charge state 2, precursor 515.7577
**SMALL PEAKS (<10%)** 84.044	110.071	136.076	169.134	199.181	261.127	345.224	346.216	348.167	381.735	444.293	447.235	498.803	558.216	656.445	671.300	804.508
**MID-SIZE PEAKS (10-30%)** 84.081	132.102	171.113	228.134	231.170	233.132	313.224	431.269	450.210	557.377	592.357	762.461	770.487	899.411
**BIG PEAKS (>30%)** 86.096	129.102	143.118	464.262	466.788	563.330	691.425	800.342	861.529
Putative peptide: AMM[Oxidation]HALEVL
Assignment confidence: favoured
Alternatives: AM[Oxidation]MHALEVL, outside chance
Source protein: Protein enabled homolog (ENAH, Q8N8S7)
Neutral mass: 1029.501 Da
Peak labels for the first candidate:
imm. L/I: 86.096
b(7): 800.342
b(8): 899.411
y(1): 132.102
b(8)(2+): 450.210
y(2): 231.170
b(6): 671.300
b(5): 558.216
imm. H: 110.071
imm. E-18: 84.044
Probably mixed in: M[Oxidation]LNVLVRAV/2 at m/z 515.81, with b(2) 261.127, y(3) 345.224, y(4) 444.293, y(5) 557.377, y(6) 656.445, y(7) 770.487

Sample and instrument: Species of origin: Homo sapiens. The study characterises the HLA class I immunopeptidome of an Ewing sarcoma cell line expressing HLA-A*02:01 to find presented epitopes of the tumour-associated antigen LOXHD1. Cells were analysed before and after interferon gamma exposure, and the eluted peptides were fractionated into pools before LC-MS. Sample conditions: run type: fraction series; strain: SK-N-MC expressing HLA-A*02:01; material: cells; health: Ewing sarcoma; treatment: interferon gamma; dose: 100 IU/mL; time: 24 h; extract: HLA class I peptides (bb7.2 immunoprecipitation); fraction: 6. Enzyme field: none; sample not digested. Instrument: Orbitrap Fusion (fragmentation by HCD).